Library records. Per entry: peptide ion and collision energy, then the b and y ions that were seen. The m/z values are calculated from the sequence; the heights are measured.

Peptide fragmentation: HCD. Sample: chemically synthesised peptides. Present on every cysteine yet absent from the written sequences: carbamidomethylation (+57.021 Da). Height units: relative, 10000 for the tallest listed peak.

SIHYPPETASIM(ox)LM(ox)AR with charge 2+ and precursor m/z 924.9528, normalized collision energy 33
175.119=221 "y1"
338.182=10000 "b3"
501.246=2764 "b4"
626.307=286 "y11^2"
674.834=2502 "y12^2"
756.365=141 "y13^2"
824.895=196 "y14^2"
924.464=3025 "y8"
1025.512=235 "y9"
1154.554=166 "y10"
1251.607=540 "y11"
1348.660=3352 "y12"
1511.723=310 "y13"

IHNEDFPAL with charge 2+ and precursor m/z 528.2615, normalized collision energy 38
132.102=7231 "y1"
203.139=1505 "y2"
251.150=7969 "b2"
300.192=4824 "y3"
365.193=2426 "b3"
494.236=1896 "b4"
609.263=9883 "b5"
756.331=10000 "b6"

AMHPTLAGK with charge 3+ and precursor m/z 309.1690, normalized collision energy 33
147.113=5933 "y1"
204.134=10000 "y2"
275.171=9878 "y3"
340.144=5571 "b3"
388.255=2634 "y4"
489.303=1904 "y5"
538.244=546 "b5"
586.356=4424 "y6"

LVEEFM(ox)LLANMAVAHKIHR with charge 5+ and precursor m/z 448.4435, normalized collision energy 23
175.119=834 "y1"
213.160=1743 "b2"
277.182=131 "y4^2"
287.512=385 "y7^3"
311.191=424 "y8^3"
312.178=389 "y2"
342.202=341 "b3"
345.712=1442 "y5^2"
354.871=436 "y9^3"
381.230=2974 "y6^2"
392.885=351 "y10^3"
416.565=1158 "y11^3"
425.262=952 "y3"
430.764=7021 "y7^2"
454.259=1646 "y12^3"
466.283=6147 "y8^2"
471.245=1454 "b4"
491.954=646 "y13^3"
531.803=3091 "y9^2"
540.966=110 "y14^3"
553.357=1027 "y4"
588.825=4856 "y10^2"
589.988=127 "y15^3"
618.313=2532 "b5"
624.343=10000 "y11^2"
680.885=2020 "y12^2"
690.416=381 "y5"
737.427=127 "y13^2"
761.453=641 "y6"
765.349=1823 "b6"
878.433=1049 "b7"
931.558=149 "y8"
991.517=369 "b8"
1062.554=176 "b9"

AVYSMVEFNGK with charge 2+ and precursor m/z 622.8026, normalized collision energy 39
147.113=2416 "y1"
171.113=8628 "b2"
204.134=5703 "y2"
318.177=10000 "y3"
334.176=734 "b3"
421.208=629 "b4"
465.246=9565 "y4"
594.288=8833 "y5"
693.357=7393 "y6"
824.397=4866 "y7"
911.429=6152 "y8"
1074.492=2402 "y9"

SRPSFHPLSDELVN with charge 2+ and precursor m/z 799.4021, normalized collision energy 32
133.061=1553 "y1"
232.129=790 "y2"
461.748=1219 "b8^2"
562.778=3215 "b10^2"
627.299=10000 "b11^2"
683.841=6914 "b12^2"
712.353=5874 "b6"
733.375=1289 "b13^2"
886.452=679 "y8"
922.489=1053 "b8"
1124.548=952 "b10"
1366.675=1372 "b12"

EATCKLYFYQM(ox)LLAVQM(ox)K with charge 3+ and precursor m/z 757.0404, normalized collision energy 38
147.113=3738 "y1"
201.087=3101 "b2"
294.148=10000 "y2"
422.207=3442 "y3"
521.275=8354 "y4"
590.260=1573 "b5"
592.312=9531 "y5"
652.803=568 "b10^2"
703.344=4619 "b6"
705.396=8823 "y6"
818.480=3416 "y7"
866.408=4368 "b7"
1013.476=3794 "b8"
1176.539=1799 "b9"

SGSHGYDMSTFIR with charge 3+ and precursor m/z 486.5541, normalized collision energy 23
145.061=162 "b2"
175.119=894 "y1"
218.139=590 "y3^2"
268.663=1511 "y4^2"
288.203=2113 "y2"
312.179=1354 "y5^2"
352.635=2642 "b7^2"
369.152=340 "b4"
377.699=480 "y6^2"
418.156=1327 "b8^2"
426.173=195 "b5"
435.271=7163 "y3"
461.672=1475 "b9^2"
512.195=133 "b10^2"
536.319=8628 "y4"
589.237=576 "b6"
623.351=10000 "y5"
657.301=222 "y11^2"
685.812=264 "y12^2"
704.263=9155 "b7"
835.304=3486 "b8"
869.419=134 "y7"
922.336=999 "b9"
1023.384=327 "b10"

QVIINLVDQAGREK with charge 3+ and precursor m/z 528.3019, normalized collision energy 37
147.113=552 "y1"
228.134=4839 "b2"
276.155=104 "y2"
341.218=3171 "b3"
344.690=346 "y6^2"
402.204=793 "y7^2"
451.738=912 "y8^2"
454.302=407 "b4"
489.278=2196 "y4"
508.280=1326 "y9^2"
560.315=3564 "y5"
565.302=2208 "y10^2"
568.345=642 "b5"
621.844=1350 "y11^2"
678.386=537 "y12^2"
681.429=318 "b6"
688.374=4470 "y6"
803.401=10000 "y7"
902.469=5024 "y8"
1015.553=1299 "y9"
1129.596=1315 "y10"
1242.680=113 "y11"

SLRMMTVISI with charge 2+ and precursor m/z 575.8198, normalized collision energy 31
132.102=4116 "y1"
201.123=5186 "b2"
219.134=9497 "y2"
332.218=390 "y3"
410.214=1741 "b7^2"
466.756=296 "b8^2"
510.272=804 "b9^2"
720.353=1997 "b6"
819.422=10000 "b7"
932.506=7163 "b8"
950.516=1105 "y8"
1019.538=1885 "b9"